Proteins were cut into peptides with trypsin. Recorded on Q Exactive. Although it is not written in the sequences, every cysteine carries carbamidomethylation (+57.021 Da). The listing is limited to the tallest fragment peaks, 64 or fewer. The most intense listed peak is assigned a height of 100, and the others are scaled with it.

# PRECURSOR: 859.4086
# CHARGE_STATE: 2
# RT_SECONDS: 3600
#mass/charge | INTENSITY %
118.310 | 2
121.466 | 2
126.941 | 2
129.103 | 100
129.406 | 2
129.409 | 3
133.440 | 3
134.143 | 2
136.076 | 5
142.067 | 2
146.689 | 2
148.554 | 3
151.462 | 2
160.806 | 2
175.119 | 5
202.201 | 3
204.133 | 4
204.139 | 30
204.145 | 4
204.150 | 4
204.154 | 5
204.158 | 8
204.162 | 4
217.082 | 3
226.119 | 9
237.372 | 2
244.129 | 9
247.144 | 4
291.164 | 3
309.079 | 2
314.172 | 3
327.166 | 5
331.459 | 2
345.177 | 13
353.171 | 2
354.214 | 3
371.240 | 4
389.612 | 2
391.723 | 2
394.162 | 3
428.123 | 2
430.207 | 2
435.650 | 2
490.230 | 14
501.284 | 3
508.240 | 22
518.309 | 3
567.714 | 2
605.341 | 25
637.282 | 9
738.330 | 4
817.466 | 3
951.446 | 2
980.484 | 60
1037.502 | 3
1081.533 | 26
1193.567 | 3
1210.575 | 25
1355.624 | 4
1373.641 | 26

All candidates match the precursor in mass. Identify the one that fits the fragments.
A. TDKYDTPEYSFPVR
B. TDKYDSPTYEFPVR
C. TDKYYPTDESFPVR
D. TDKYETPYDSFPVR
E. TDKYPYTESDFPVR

Candidate D.

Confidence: confident
Assignments:
- y1, 175.119
- y3, 371.240
- y4, 518.309
- y5, 605.341
- y8, 980.484
- y9, 1081.533
- y10, 1210.575
- y11, 1373.641
- b2, 217.082
- b3, 345.177
- b4, 508.240
- b5, 637.282
- b6, 738.330
- y3-NH3, 354.214
- y4-NH3, 501.284
- y11-H2O, 1355.624
- b3-H2O, 327.166
- b4-H2O, 490.230
- int. DK, 244.129
- int. YET, 394.162
- Y immonium, 136.076